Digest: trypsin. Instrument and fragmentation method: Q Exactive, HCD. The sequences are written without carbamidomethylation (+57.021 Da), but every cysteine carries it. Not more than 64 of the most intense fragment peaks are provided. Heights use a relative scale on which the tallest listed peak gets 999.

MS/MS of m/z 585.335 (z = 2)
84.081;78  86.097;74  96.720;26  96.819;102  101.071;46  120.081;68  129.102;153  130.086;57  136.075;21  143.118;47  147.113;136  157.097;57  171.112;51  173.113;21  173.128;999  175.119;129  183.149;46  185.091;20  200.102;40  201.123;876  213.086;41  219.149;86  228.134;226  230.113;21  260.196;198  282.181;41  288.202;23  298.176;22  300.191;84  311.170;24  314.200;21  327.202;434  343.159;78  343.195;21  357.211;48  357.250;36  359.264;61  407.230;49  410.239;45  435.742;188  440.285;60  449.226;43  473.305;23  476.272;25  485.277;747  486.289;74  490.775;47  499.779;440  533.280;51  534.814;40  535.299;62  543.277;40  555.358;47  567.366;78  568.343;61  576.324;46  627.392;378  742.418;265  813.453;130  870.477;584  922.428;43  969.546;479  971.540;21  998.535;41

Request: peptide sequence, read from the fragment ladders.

The precursor ion (m/z 585.335, charge 2+) has a neutral mass of 1168.655 Da.

y series | from C-terminus | start H2O + H+ (19.018):
y1 147.113: +128.095 = K
y2 260.196: +113.083 = L/I
y3 357.250: +97.054 = P
y5 627.392: +270.142 = possibly N + R (order not shown)
y6 742.418: +115.026 = perhaps D
y7 813.453: +71.035 = A
y8 870.477: +57.024 = G
y9 969.546: +99.069 = V
Beyond the last y ion, up to the whole peptide (MH+): 200.12 = possibly L/I + S, or T + V (order not shown)

b series read N-terminus first; origin at a proton (1.007):
b2 201.123: +200.116 = possibly L/I + S, or T + V (order not shown)
b3 300.191: +99.068 = V
b4 357.211: +57.020 = G
b 543.277: +186.066 = possibly W, or A + D, or E + G (order not shown)

Result: {200.116}VGA{115.026}{270.142}PLK, incomplete where a mass is shown. Read L as L or I.

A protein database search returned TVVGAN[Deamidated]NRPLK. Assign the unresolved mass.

- TV: calculated 200.116, observed 200.116
- N[Deamidated]: calculated 115.027, observed 115.026
- NR: calculated 270.144, observed 270.142
The whole peptide comes to 1168.656 Da, against 1168.655 measured.

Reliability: confident, 99%
Peak annotations: 84.081: immonium K-NH3, 86.097: immonium L/I, 129.102: y1-H2O, 130.086: y1-NH3, 147.113: y1, 157.097: int(VG), 173.128: a2, 201.123: b2, 228.134: int(VGA), 260.196: y2, 282.181: b3-H2O, 300.191: b3, 314.200: y5^2, 327.202: int(VVGA), 343.159: int(VGAN[Deamidated]), 357.211: b4, 357.250: y3, 407.230: y7^2, 410.239: b5-H2O, 435.742: y8^2, 485.277: y9^2, 534.814: y10^2, 543.277: b6, 576.324: precursor-H2O^2, 627.392: y5, 742.418: y6, 813.453: y7, 870.477: y8, 969.546: y9